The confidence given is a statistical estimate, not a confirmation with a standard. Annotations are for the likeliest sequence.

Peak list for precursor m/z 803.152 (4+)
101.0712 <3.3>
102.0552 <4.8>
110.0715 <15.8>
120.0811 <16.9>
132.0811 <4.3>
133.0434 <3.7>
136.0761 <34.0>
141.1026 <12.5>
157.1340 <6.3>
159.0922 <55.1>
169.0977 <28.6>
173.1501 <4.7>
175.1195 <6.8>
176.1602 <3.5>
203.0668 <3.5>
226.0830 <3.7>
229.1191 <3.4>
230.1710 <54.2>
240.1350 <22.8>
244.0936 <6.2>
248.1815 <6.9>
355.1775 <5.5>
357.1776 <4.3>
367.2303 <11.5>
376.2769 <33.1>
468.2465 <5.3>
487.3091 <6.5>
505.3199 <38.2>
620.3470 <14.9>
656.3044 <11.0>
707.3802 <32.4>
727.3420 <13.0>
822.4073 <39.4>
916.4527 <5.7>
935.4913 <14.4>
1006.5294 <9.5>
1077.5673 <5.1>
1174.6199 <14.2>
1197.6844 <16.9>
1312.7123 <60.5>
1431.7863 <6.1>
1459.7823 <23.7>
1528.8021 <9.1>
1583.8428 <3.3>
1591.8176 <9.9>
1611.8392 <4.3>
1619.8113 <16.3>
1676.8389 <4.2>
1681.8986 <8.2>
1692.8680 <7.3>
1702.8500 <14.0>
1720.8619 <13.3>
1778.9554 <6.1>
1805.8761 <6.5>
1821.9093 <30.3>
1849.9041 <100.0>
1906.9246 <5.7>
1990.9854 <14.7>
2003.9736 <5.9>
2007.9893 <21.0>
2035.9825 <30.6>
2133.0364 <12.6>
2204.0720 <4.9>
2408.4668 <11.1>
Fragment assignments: 376.2769: y1+ +K[+229.1629], 505.3199: y2+ +E, 620.3470: y3+ +D, 707.3802: y4+ +S, 822.4073: y5+ +D, 935.4913: y6+ +L, 468.2465: y6++, 1006.5294: y7+ +A, 1077.5673: y8+ +A, 1174.6199: y9+ +P, 367.2303: b1+ +[+229.1629]-H, 656.3044: b3+ +C[+57.0215]E, 727.3420: b4+ +A, 1197.6844: b6+ +LK[+229.1629], 1312.7123: b7+ +D, 1459.7823: b8+ +F, 1619.8113: b9+ +C[+57.0215], 1720.8619: b10+ +T, 1849.9041: b11+ +E, 2035.9825: b12+ +W, 2133.0364: b13+ +P, 2204.0720: b14+ +A, 487.3091: y2-H2O+, 1702.8500: b10-H2O+, 916.4527: b11-H2O++, 1431.7863: a8+, 1591.8176: a9+, 1692.8680: a10+, 1821.9093: a11+, 2007.9893: a12+, 141.1026: int. PA-CO, 169.0977: int. PA, 203.0668: int. DS, 229.1191: int. LD, 240.1350: int. PAA, 355.1775: int. WPA, 102.0552: E immonium, 110.0715: H immonium, 120.0811: F immonium, 133.0434: C(cam) immonium, 159.0922: W immonium, 230.1710: cleaved tag
Assignment: [+229.1629]-HC[+57.0215]EALK[+229.1629]DFC[+57.0215]TEWPAALDSDEK[+229.1629]
Match probability: 99%
Other possibilities: none found
Modifications: a TMT 6/10/11-plex tag on the N-terminus, carbamidomethylation on C2, a TMT 6/10/11-plex tag on K6, carbamidomethylation on C9 and a TMT 6/10/11-plex tag on K21
Intensity explained: 84%
Bond coverage: 18 of 20
Protein match: Small ribosomal subunit protein mS35 (MRPS35, P82673)
Protein positions: 122-142
Species: Homo sapiens
Precursor neutral mass: 3208.579 Da

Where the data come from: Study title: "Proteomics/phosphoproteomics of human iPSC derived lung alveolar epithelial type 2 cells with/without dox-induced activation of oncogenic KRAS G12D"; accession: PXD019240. The sample was obtained from Homo sapiens. Peptides were generated by digestion with trypsin. Measurements were performed with Q Exactive HF-X as the instrument. Fragments with a clear isotope pattern were recalculated as singly charged ions.